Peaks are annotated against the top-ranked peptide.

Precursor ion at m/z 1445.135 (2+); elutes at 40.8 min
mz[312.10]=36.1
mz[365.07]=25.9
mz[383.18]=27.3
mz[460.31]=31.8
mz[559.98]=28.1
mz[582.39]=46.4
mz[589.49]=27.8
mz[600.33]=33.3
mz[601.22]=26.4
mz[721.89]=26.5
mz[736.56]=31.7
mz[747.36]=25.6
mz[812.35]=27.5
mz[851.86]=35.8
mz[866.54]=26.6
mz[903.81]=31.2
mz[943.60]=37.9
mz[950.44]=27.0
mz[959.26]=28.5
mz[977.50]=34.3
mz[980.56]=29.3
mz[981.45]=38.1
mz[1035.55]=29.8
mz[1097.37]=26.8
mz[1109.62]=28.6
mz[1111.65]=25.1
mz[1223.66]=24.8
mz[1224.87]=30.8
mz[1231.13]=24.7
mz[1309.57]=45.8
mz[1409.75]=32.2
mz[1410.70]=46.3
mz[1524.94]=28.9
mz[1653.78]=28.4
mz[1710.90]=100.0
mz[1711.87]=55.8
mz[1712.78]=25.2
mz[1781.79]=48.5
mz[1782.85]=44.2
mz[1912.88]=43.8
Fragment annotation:
460.31 y4
589.49 y5
736.56 y6
980.56 y8
1109.62 y9
1309.57 y11
1410.70 y12
1524.94 y13
1653.78 y14
1710.90 y15
1781.79 y16
1912.88 y17
600.33 b6
747.36 b7
977.50 b9
312.10 b3-H2O
383.18 b4-H2O
582.39 b6-H2O
1711.87 y15 M+1
1782.85 y16 M+1
Assignment: EAEAQAFTEMAGENTSLEDEFEALEK, near certain, 99%
Molecular formula: C122H185N29O50S
Calculated monoisotopic mass: 2888.2546 Da
Intensity explained: 58%
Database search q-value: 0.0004
Observed mass: 2888.255 Da

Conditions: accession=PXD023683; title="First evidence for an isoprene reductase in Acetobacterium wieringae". The sample: organism: enrichment culture (Acetobacterium wieringae and Comamonas sp.); material: cells; medium: H2/bicarbonate minimal medium; treatment: no isoprene; time: 10 days. The protease used was trypsin. For these measurements the instrument was Orbitrap Fusion Lumos and fragmentation was done by HCD. Fragments were measured at unit resolution, so match them within 0.5 m/z.